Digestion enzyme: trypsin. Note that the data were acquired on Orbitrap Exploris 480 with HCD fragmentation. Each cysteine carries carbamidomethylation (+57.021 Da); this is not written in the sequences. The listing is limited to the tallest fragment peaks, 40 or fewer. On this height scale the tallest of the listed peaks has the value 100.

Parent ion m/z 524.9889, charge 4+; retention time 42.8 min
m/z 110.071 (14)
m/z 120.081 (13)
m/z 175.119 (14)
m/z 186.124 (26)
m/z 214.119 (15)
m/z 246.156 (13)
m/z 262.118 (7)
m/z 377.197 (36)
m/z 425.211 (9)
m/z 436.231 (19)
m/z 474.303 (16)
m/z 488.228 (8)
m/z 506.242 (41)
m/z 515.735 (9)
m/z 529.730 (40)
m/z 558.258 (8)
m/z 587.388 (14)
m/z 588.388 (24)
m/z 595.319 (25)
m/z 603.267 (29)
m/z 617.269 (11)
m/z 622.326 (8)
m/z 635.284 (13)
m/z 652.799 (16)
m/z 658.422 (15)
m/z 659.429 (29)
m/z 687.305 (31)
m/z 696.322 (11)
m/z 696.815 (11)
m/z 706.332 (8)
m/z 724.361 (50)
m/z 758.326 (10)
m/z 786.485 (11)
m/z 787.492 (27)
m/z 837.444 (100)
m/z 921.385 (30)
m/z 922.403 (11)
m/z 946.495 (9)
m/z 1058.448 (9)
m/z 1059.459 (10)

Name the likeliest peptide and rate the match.
KGEADGAEYHFVSAEEMAR
Est. probability: 99%
Other possibilities: -

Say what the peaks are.
175.119 y1; 246.156 y2; 377.197 y3; 506.242 y4; 635.284 y5; 706.332 y6; 186.124 b2; 558.258 b6; 758.326 b8; 921.385 b9; 1058.448 b10; 529.730 b10++; 603.267 b11++; 652.799 b12++; 696.322 b13++; 488.228 b14+++; 617.269 y5-H2O; 687.305 b13-H2O++; 110.071 imm H; 120.081 imm F; 1059.459 b10 isotope
Probable co-eluting peptide: FNQAILVSR (2+, m/z 524.30): 262.118 b2; 474.303 y4; 587.388 y5; 658.422 y6; 786.485 y7